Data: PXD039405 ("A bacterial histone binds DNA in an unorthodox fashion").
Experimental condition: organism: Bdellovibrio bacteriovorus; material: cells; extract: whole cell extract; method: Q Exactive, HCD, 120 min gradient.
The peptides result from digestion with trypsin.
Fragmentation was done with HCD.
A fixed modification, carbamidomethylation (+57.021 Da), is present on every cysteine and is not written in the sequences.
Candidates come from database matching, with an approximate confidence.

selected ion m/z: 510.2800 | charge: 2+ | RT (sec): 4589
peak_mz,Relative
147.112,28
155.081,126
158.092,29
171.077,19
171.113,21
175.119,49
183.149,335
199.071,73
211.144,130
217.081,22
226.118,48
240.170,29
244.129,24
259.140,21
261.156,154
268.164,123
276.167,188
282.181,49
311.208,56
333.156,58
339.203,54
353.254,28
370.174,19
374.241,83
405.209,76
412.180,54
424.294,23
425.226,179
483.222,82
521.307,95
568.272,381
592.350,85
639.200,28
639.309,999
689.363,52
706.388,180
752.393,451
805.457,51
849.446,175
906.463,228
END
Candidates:
  LGPLAYETR (confidence 99%)
PTMs: none
Monoisotopic mass: 1018.5447 Da
Mass error: +0.7 ppm
Intensity explained: 74%
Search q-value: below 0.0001
Neutral mass: 1018.545 Da
Fragment ions: y1 +R 175.119; y2 +T 276.167; y3 +E 405.209; y4 +Y 568.272; y5 +A 639.309; y6 +L 752.393; y7 +P 849.446; y7^2+ 425.226; y8 +G 906.463; b2 +LG 171.113; b3 +P 268.164; y1-NH3 158.092; y2-NH3 259.140; a3 240.170; internal GP 155.081; internal PL-CO 183.149; internal PL 211.144; internal PLA 282.181; internal GPLA 339.203